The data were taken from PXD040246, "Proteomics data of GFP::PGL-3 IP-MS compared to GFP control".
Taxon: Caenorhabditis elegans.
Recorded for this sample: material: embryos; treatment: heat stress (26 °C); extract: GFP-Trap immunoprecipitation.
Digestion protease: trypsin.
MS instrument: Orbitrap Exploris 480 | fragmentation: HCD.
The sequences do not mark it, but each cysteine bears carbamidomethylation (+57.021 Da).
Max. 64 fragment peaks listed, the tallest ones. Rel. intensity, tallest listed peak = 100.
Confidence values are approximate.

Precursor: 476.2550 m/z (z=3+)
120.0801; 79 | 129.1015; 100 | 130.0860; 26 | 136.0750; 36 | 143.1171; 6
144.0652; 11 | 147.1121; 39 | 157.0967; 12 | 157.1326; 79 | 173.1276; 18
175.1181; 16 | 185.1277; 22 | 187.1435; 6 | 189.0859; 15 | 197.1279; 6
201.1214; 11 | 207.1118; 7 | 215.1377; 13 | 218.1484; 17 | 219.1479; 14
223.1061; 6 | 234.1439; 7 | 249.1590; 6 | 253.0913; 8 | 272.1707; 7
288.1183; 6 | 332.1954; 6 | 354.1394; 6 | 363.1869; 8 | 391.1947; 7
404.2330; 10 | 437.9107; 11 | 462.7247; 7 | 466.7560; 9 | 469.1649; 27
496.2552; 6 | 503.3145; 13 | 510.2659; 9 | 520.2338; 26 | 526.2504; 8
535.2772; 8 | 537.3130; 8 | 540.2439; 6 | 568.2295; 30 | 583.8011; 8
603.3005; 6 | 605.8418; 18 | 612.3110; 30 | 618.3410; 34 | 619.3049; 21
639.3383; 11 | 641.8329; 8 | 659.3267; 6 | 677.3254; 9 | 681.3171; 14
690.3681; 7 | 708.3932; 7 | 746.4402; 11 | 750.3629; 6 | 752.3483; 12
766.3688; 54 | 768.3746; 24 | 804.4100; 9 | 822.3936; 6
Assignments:
129.1015	y1-H2O
130.0860	y1-NH3
147.1121	y1
189.0859	a2
201.1214	y2-NH3
218.1484	y2
288.1183	DAT internal
354.1394	b3
437.9107	y12(3+)
462.7247	b8(2+)
469.1649	b4
503.3145	y5
537.3130	y10(2+)
540.2439	b10-NH3(2+)
568.2295	b5
605.8418	y11(2+)
618.3410	y6
681.3171	b6
746.4402	y7
Rank 1: DTHDVLKDATLAK, 0.99
Modified residues: none | Formula: C61H103N17O22 | Calculated mass: 1425.7464 Da | Error: -2.2 ppm | Matched intensity: 37% | Backbone bonds with an ion: 10 of 12 | Species: Caenorhabditis elegans | Order taken from the database: A9-L11